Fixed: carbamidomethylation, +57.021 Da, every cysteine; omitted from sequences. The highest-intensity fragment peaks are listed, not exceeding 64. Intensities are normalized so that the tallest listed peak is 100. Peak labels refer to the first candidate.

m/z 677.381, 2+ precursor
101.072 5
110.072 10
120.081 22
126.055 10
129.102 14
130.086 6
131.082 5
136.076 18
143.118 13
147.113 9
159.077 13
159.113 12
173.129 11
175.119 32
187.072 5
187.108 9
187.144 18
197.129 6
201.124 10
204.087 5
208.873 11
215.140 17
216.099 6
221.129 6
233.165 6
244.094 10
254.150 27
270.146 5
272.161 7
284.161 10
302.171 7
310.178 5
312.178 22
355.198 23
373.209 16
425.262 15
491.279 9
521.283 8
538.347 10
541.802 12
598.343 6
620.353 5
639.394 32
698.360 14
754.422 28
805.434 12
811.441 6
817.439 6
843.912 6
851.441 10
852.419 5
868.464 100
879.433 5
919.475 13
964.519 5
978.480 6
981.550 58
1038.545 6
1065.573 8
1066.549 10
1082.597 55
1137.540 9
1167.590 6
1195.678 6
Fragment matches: 175.12 is y1 +R | 312.18 is y2 +H | 425.26 is y3 +L | 538.35 is y4 +L | 639.39 is y5 +T | 754.42 is y6 +D | 868.46 is y7 +N | 981.55 is y8 +L | 491.28 is y8 2+ | 1082.60 is y9 +T | 541.80 is y9 2+ | 1195.68 is y10 +L | 598.34 is y10 2+ | 159.08 is b2 +AS | 272.16 is b3 +L | 373.21 is b4 +T | 851.44 is y7-NH3 | 964.52 is y8-NH3 | 1065.57 is y9-NH3 | 254.15 is b3-H2O | 355.20 is b4-H2O | 131.08 is a2 | 173.13 is int(SL-CO) | 187.14 is int(LT-CO) | 197.13 is int(LT-H2O) | 201.12 is int(SL) | 215.14 is int(LT) | 284.16 is int(SLT-H2O) | 302.17 is int(SLT) | 110.07 is H immonium
Candidates, best first:
- ASLTLNDTLLHR (almost certain, 99%)
Modified residues: none
Molecular formula: C58H100N18O19
Theoretical neutral mass: 1352.7412 Da
Share of listed intensity explained: 67%
Bonds covered: 10 of 11
Precursor neutral mass: 1352.747 Da
Order taken from the database: A1-S2

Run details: organism=Homo sapiens. Conditions of this sample: material: stimulated saliva; extract: LysC and trypsin digest; method: nano-LC C18 reversed phase, Q Exactive HF, top12 DDA HCD. Fragmentation mode: HCD.